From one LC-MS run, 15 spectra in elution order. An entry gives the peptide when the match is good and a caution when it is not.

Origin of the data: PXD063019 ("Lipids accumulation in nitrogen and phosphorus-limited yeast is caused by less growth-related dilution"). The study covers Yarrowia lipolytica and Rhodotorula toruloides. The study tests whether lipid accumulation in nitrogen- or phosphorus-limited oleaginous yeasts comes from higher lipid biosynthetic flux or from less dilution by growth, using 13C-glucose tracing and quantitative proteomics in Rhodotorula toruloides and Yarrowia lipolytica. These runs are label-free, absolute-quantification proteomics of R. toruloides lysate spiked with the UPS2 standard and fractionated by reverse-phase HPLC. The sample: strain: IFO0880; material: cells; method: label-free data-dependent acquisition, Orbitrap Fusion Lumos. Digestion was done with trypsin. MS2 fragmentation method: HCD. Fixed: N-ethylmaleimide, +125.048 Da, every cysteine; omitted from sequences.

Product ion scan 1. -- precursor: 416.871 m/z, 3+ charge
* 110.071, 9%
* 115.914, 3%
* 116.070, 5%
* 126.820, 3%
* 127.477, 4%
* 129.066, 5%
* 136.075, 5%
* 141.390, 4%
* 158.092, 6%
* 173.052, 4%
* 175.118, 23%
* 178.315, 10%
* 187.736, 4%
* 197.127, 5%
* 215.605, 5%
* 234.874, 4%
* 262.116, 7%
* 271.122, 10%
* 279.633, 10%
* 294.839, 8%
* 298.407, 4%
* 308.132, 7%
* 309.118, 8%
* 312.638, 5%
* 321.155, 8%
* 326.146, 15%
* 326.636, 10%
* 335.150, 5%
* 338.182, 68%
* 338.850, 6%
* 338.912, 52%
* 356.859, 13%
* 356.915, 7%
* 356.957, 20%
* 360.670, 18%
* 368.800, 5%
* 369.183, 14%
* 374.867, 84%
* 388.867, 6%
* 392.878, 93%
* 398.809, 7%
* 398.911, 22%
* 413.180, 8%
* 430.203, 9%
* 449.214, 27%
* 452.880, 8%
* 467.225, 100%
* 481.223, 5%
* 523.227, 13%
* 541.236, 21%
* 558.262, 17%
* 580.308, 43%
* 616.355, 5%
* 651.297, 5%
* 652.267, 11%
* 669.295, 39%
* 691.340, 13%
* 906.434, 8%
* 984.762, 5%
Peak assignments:
- y1, 175.118
- y2, 338.182
- y3, 467.225
- y4, 580.308
- b3, 326.146
- b4, 413.180
- b5, 541.236
- b5++, 271.122
- b6, 669.295
- b6++, 335.150
- y1-NH3, 158.092
- y2-NH3, 321.155
- y3-H2O, 449.214
- y5-NH3, 691.340
- y7-NH3, 906.434
- b3-H2O, 308.132
- b5-H2O, 523.227
- b5-H2O++, 262.116
- b6-NH3, 652.267
- b6-NH3++, 326.636
- immonium H, 110.071
- immonium Y, 136.075
Possible identities:
#1 STHSQQIEYR, 98%
Observed mass: 1247.591 Da; Order taken from the database: S1-H3

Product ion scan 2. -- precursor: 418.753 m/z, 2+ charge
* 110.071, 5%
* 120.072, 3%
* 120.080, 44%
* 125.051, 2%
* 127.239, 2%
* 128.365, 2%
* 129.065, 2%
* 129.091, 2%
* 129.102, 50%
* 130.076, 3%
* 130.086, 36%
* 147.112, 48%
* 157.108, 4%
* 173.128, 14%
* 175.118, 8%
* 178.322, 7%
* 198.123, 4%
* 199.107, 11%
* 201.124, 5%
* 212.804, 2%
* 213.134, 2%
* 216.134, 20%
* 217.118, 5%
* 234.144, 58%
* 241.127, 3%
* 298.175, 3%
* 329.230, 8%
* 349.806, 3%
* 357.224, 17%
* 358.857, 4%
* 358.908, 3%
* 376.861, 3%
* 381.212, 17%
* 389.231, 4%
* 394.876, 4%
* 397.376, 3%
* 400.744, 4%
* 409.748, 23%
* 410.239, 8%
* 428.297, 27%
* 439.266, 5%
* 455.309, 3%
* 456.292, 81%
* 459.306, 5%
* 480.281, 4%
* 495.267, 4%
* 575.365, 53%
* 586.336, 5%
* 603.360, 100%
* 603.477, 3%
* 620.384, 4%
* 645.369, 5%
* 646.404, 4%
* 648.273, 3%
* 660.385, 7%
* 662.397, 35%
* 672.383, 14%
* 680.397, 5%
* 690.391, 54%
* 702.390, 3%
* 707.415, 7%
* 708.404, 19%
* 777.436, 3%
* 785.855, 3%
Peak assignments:
- y1, 147.112
- y2, 234.144
- y3, 381.212
- y4, 480.281
- y6, 680.397
- b3, 357.224
- b4, 456.292
- b5, 603.360
- b6, 690.391
- y1-H2O, 129.102
- y1-NH3, 130.086
- y2-H2O, 216.134
- y2-NH3, 217.118
- b2-NH3, 241.127
- b4-NH3, 439.266
- b5-NH3, 586.336
- b6-H2O, 672.383
- a3, 329.230
- a4, 428.297
- a5, 575.365
- a6, 662.397
- prec-H2O++, 409.748
- prec-NH3++, 410.239
- internal-TV-CO, 173.128
- internal-TV, 201.124
- immonium F, 120.080
Possible identities:
#1 RTVVFSK, 90%
Observed mass: 835.491 Da; Order taken from the database: T2-V3

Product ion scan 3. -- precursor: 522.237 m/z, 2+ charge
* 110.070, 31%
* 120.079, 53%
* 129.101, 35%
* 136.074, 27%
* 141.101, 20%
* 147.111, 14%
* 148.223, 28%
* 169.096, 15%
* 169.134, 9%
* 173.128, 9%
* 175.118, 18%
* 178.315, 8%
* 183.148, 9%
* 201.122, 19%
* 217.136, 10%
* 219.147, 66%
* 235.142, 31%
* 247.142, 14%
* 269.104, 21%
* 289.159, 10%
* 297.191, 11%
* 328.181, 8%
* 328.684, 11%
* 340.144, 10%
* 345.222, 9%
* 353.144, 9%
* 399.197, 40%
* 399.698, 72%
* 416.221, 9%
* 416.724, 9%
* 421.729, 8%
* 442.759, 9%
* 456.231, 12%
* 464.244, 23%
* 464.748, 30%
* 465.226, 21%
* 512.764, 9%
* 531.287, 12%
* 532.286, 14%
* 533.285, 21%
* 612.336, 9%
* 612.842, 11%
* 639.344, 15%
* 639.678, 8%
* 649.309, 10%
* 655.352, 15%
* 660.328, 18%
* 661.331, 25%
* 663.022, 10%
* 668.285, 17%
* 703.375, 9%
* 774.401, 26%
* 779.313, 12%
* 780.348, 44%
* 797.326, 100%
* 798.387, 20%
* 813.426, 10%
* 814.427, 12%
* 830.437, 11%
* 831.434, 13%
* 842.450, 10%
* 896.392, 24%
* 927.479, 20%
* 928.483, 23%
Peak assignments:
- y1, 147.111
- y5, 668.285
- y6, 797.326
- y7, 896.392
- b2, 247.142
- y1-H2O, 129.101
- y6-H2O, 779.313
- a2, 219.147
- immonium F, 120.079
- immonium Y, 136.074
Possible identities:
#1 FVENDYEK, 70%
Observed mass: 1042.459 Da

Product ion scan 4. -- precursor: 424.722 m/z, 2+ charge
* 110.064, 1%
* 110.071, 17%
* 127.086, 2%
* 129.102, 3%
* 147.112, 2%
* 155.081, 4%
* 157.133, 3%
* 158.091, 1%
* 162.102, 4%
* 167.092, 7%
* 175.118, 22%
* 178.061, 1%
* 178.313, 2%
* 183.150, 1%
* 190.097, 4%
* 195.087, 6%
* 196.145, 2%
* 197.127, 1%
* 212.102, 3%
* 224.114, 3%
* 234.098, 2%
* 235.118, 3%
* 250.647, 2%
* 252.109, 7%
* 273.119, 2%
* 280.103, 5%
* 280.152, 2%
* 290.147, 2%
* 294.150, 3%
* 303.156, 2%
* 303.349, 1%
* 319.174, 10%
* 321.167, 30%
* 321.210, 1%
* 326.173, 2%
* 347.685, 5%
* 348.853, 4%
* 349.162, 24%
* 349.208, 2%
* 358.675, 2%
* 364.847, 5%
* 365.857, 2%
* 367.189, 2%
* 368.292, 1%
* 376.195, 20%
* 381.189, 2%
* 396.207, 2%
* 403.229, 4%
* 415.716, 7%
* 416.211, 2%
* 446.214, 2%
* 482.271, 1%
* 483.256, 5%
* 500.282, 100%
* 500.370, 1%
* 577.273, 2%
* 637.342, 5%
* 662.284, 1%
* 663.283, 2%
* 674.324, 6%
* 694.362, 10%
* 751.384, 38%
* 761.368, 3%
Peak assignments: nothing assigned
Possible identities: no peptide assigned
Observed mass: 847.429 Da

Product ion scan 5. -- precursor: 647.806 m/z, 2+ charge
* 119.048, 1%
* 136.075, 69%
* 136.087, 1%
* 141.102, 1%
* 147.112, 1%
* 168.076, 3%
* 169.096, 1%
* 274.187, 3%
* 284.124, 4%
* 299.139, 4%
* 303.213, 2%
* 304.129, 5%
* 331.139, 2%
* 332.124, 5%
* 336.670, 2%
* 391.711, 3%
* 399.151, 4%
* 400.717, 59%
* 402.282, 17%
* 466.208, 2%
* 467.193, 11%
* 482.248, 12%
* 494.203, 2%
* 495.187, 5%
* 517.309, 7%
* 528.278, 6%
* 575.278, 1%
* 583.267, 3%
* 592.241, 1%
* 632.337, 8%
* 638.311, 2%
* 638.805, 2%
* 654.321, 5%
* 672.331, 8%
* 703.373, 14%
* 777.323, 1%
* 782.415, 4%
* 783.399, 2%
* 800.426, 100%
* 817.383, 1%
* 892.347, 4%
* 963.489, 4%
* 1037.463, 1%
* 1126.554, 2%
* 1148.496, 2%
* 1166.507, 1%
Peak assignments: nothing assigned
Possible identities: no reliable match
Observed mass: 1293.597 Da

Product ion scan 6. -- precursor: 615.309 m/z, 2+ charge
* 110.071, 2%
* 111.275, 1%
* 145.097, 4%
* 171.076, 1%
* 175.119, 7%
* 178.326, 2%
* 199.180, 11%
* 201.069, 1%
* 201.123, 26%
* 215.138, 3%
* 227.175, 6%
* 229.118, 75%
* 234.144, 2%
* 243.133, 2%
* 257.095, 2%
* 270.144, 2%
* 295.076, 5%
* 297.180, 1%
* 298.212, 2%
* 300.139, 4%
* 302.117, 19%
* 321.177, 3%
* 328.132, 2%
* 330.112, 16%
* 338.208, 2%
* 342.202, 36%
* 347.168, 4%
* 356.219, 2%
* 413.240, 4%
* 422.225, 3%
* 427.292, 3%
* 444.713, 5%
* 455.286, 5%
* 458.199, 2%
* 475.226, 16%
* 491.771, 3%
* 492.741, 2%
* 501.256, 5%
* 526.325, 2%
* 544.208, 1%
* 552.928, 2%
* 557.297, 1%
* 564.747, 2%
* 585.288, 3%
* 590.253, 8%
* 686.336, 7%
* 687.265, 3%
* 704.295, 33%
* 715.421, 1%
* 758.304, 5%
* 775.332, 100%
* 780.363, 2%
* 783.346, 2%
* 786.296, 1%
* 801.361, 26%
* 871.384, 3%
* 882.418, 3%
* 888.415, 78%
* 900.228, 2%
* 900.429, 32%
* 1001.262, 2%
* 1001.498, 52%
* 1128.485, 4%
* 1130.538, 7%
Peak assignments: nothing assigned
Possible identities: none found
Observed mass: 1228.603 Da
Some peaks fit a peptide that may have been co-isolated: TCVDTYTSSK/2 at m/z 615.27, with y2 234.144, y3 321.177, b2 330.112, y4 422.225, b4 544.208, y5 585.288, y6 686.336, y7 801.361, y8 900.429, y9 1128.485

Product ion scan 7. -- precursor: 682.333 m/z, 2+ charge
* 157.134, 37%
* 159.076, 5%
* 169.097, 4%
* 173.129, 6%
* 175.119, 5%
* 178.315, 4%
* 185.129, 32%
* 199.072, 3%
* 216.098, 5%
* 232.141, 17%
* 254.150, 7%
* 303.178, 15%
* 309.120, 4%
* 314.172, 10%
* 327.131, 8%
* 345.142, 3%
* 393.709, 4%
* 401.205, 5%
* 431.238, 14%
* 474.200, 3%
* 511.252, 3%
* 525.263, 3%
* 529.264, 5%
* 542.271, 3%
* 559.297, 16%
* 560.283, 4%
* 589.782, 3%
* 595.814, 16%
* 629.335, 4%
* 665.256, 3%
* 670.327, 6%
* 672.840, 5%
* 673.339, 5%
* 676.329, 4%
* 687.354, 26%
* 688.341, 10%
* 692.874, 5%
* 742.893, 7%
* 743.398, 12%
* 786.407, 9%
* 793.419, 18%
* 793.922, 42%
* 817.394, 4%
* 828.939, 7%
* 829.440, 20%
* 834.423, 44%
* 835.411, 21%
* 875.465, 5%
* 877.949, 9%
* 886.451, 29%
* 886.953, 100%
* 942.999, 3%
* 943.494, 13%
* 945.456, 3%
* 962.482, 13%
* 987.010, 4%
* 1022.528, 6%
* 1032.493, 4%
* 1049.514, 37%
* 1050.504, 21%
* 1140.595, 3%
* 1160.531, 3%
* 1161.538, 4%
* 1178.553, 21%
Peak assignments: nothing assigned
Possible identities: no confident match
Observed mass: 1362.651 Da
Some peaks fit a peptide that may have been co-isolated: ALESQFQQQAGR/2 at m/z 681.84, with y1 175.119, b2 185.129, y2 232.141, y3 303.178, b3 314.172, b4 401.205, y4 431.238, b5 529.264, y5 559.297, b6 676.329, y6 687.354, y7 834.423, y8 962.482, y9 1049.514, y10 1178.553

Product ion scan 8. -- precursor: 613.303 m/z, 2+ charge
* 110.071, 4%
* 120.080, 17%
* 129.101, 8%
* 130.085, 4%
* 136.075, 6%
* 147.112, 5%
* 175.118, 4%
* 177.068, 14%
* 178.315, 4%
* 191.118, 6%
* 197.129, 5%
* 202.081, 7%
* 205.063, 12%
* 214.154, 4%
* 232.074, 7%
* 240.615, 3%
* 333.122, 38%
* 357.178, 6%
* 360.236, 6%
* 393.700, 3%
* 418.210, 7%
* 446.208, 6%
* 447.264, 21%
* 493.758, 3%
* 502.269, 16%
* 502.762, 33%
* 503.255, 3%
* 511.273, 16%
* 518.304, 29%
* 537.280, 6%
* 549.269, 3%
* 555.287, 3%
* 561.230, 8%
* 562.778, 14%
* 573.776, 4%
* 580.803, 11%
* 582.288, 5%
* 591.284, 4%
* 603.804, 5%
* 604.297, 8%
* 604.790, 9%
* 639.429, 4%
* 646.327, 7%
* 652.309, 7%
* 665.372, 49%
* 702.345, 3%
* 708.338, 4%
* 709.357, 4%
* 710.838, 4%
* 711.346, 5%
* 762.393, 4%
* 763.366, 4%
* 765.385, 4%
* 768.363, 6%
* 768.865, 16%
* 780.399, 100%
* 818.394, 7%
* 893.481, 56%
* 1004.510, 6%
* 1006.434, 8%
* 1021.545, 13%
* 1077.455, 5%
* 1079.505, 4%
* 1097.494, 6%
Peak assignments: nothing assigned
Possible identities: no reliable match
Observed mass: 1224.591 Da

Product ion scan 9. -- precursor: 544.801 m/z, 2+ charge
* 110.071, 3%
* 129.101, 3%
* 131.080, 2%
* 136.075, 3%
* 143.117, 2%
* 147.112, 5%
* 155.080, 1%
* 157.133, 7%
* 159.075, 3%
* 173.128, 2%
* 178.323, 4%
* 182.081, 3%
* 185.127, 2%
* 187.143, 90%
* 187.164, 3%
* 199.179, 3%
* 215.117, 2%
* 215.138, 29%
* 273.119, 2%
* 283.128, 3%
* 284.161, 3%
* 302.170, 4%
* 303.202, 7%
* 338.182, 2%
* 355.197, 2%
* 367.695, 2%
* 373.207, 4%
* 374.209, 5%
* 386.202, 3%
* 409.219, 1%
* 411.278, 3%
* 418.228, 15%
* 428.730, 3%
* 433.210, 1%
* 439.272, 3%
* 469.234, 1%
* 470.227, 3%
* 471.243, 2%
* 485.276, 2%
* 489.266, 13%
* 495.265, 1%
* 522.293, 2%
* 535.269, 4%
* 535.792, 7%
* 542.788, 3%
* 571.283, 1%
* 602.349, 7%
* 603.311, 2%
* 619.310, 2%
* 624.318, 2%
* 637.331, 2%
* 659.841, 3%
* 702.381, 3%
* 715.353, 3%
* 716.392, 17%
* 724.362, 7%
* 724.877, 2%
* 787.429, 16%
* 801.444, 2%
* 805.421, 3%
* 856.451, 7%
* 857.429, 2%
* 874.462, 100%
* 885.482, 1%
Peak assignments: nothing assigned
Possible identities: not identified
Observed mass: 1087.587 Da

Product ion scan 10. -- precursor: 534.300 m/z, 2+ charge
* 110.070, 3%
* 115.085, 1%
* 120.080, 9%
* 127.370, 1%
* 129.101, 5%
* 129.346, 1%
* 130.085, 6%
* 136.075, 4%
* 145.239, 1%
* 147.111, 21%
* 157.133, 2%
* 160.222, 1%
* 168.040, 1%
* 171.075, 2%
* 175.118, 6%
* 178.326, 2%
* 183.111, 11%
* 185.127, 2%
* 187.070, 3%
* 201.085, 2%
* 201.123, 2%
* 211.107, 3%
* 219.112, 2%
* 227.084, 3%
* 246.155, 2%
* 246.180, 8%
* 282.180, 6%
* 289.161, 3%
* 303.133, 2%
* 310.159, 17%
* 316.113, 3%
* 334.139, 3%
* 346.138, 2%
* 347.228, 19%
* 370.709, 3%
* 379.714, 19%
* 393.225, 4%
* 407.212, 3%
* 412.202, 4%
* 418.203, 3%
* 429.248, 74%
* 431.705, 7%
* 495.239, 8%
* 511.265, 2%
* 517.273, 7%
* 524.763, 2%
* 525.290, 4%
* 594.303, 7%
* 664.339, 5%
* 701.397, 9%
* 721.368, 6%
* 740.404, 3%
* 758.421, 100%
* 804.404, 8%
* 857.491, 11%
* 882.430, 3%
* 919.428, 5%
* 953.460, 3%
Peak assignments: nothing assigned
Possible identities: none found
Observed mass: 1066.585 Da

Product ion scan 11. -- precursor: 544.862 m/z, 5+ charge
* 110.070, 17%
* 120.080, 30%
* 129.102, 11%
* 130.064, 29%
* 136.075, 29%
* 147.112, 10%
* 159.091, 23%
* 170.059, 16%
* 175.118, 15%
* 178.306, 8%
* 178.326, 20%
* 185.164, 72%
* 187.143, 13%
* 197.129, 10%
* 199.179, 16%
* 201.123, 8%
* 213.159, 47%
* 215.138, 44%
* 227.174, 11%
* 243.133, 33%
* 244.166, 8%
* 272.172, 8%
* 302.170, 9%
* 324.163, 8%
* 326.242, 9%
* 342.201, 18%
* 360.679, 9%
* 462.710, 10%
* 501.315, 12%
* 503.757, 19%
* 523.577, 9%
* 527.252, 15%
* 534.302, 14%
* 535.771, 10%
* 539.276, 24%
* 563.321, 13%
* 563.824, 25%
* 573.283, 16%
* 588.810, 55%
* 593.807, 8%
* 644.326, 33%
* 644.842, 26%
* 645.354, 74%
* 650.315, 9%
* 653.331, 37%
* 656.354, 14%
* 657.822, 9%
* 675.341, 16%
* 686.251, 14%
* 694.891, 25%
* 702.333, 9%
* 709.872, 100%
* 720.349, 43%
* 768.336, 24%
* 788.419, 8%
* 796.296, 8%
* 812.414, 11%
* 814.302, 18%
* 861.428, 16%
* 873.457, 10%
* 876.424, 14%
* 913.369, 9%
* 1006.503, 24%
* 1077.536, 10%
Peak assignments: nothing assigned
Possible identities: none found
Observed mass: 2719.274 Da

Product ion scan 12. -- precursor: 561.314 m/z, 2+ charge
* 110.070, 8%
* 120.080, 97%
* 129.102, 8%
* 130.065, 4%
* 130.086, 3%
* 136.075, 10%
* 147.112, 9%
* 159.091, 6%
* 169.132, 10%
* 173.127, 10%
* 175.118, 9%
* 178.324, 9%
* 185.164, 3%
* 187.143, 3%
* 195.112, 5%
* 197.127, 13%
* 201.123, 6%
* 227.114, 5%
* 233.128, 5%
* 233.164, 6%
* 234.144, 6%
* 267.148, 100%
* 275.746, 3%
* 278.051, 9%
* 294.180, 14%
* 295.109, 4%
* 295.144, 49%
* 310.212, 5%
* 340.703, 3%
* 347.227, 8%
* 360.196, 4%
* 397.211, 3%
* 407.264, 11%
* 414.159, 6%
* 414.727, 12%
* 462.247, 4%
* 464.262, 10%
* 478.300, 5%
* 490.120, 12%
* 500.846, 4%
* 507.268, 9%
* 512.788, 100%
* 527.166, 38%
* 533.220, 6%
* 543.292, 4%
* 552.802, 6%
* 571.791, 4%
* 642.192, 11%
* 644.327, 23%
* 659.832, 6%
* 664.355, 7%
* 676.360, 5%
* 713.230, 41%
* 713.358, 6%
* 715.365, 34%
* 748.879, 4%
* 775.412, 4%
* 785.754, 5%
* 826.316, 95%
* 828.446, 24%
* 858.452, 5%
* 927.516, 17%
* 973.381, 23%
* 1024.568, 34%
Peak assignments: nothing assigned
Possible identities: not identified
Observed mass: 1120.613 Da

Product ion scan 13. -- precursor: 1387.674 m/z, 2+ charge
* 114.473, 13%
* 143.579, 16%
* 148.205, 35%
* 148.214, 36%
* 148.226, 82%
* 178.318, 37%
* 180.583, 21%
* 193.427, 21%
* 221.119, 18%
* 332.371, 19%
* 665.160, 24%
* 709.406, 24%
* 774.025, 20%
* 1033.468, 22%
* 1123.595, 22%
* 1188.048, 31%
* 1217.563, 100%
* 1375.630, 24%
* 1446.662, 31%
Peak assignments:
- y10, 1033.468
- y12, 1217.563
- y14, 1375.630
- y15, 1446.662
- y25++, 1188.048
Possible identities:
#1 AGALSPVLGGSEAAFASAPSPM(ox)LGSNEGGR, 60%
Observed mass: 2773.333 Da

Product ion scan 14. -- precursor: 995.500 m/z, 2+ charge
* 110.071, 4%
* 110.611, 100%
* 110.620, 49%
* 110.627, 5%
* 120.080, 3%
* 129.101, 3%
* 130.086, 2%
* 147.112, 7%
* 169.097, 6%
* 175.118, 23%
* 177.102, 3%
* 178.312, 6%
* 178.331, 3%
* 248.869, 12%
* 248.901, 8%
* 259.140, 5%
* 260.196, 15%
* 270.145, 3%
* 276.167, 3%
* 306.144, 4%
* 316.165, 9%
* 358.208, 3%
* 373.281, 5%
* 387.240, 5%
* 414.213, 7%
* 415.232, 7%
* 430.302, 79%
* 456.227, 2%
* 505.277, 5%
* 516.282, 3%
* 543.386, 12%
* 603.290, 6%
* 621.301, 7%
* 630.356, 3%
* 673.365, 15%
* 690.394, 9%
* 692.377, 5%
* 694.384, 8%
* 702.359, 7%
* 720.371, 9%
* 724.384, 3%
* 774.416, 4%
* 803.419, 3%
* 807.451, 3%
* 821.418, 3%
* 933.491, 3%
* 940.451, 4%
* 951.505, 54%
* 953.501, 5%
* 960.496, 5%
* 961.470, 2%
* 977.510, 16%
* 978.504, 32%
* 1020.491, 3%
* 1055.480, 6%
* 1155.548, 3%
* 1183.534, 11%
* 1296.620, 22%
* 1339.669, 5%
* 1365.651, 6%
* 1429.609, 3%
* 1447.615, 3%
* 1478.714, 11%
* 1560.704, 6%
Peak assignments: nothing assigned
Possible identities: no reliable match
Observed mass: 1988.985 Da

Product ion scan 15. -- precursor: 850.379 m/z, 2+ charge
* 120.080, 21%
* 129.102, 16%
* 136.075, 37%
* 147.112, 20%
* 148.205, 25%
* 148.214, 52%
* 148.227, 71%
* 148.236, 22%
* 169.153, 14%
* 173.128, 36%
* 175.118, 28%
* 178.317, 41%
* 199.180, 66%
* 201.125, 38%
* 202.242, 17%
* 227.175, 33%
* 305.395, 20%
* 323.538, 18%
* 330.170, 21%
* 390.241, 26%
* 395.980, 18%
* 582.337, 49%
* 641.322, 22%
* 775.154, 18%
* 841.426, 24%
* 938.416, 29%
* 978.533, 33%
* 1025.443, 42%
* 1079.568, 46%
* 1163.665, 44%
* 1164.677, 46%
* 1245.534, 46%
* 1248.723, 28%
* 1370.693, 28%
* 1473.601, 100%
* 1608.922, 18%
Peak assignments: nothing assigned
Possible identities: no confident match
Observed mass: 1698.743 Da